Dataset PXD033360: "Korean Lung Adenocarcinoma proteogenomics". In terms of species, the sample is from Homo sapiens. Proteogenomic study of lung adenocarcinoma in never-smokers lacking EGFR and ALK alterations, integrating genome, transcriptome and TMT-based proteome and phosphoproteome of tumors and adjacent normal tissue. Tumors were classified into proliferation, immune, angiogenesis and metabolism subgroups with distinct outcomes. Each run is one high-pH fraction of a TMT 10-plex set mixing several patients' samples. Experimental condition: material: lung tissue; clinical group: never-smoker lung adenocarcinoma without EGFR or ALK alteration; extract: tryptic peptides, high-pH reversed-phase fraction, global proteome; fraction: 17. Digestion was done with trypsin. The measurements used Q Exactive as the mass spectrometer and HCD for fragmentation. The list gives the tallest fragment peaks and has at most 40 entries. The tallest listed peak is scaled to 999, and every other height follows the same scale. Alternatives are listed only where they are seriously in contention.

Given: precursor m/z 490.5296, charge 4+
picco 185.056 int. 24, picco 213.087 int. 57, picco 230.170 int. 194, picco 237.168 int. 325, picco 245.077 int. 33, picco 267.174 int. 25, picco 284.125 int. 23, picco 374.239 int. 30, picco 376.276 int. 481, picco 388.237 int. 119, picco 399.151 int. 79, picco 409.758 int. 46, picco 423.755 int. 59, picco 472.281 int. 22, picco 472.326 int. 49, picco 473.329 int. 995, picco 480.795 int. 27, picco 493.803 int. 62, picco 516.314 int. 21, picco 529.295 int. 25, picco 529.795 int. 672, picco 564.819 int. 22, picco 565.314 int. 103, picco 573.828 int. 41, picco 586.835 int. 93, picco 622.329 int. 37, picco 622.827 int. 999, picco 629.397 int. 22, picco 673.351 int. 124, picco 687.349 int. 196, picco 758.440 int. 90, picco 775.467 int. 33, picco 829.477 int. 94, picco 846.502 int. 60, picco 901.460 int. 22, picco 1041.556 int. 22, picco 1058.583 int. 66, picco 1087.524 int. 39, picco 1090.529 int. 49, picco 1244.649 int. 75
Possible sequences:
1) [TMT6plex]-FRLEAPDADELPK[TMT6plex], probability 0.99
Calculated mass: 1958.0879 Da
Precursor mass error: +0.7 ppm
Intensity explained: 88%
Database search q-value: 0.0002
From protein: Aconitate hydratase, mitochondrial (ACO2, Q99798)
Protein positions: 522-534
Species: Homo sapiens
Order not fixed by the main ion series: F1-R2, L3-E4
Peaks accounted for: 376.276 y1, 473.329 y2, 237.168 y2^2+, 267.174 b2^2+, 775.467 b4, 388.237 b4^2+, 846.502 b5, 423.755 b5^2+, 472.281 b6^2+, 1058.583 b7, 529.795 b7^2+, 565.314 b8^2+, 1244.649 b9, 622.827 b9^2+, 687.349 b10^2+, 516.314 b2-NH3, 629.397 b3-NH3, 758.440 b4-NH3, 829.477 b5-NH3, 1041.556 b7-NH3, 213.087 internal PD, 245.077 internal DE, 284.125 internal APD, 399.151 internal PDAD, 230.170 cleaved tag